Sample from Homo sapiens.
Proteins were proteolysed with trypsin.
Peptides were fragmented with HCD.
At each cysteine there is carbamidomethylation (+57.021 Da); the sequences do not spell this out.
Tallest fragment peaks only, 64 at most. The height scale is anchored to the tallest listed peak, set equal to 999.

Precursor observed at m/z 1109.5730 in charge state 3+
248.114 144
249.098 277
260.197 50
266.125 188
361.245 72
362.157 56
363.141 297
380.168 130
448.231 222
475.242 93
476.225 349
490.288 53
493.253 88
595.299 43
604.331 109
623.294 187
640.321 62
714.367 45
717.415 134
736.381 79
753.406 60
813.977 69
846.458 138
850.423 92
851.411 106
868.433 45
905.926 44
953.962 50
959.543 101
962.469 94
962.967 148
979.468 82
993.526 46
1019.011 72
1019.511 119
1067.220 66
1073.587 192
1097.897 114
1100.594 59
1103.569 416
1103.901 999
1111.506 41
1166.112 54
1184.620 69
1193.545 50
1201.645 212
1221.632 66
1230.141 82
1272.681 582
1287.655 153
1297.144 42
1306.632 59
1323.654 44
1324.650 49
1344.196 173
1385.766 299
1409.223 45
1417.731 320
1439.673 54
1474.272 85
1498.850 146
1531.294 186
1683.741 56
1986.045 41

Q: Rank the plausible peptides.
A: QHNIFLDQMTIDEDKLIAQNLELNETIK (firm, 99%)

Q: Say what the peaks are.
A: 260.197 (y_2), 361.245 (y_3), 490.288 (y_4), 604.331 (y_5), 717.415 (y_6), 846.458 (y_7), 959.543 (y_8), 1073.587 (y_9), 1201.645 (y_10), 1272.681 (y_11), 1385.766 (y_12), 1498.850 (y_13), 813.977 (y_14++), 1986.045 (y_17), 993.526 (y_17++), 1100.594 (y_19++), 1166.112 (y_20++), 1230.141 (y_21++), 1287.655 (y_22++), 1344.196 (y_23++), 1417.731 (y_24++), 1474.272 (y_25++), 1531.294 (y_26++), 266.125 (b_2), 380.168 (b_3), 493.253 (b_4), 640.321 (b_5), 753.406 (b_6), 868.433 (b_7), 1184.620 (y_10-NH3), 1221.632 (y_21-NH3++), 1409.223 (y_24-NH3++), 248.114 (b_2-H2O), 249.098 (b_2-NH3), 362.157 (b_3-H2O), 363.141 (b_3-NH3), 475.242 (b_4-H2O), 476.225 (b_4-NH3), 623.294 (b_5-NH3), 736.381 (b_6-NH3), 850.423 (b_7-H2O), 851.411 (b_7-NH3), 979.468 (b_8-NH3), 1323.654 (b_11-H2O), 1439.673 (b_12-NH3), 1683.741 (b_14-NH3), 905.926 (b_15-H2O++), 962.469 (b_16-H2O++), 962.967 (b_16-NH3++), 1019.011 (b_17-H2O++), 1019.511 (b_17-NH3++), 1297.144 (b_22-NH3++), 1103.569 (parent-H2O+++), 1103.901 (parent-NH3+++), 1324.650 (b_11-H2O 13C)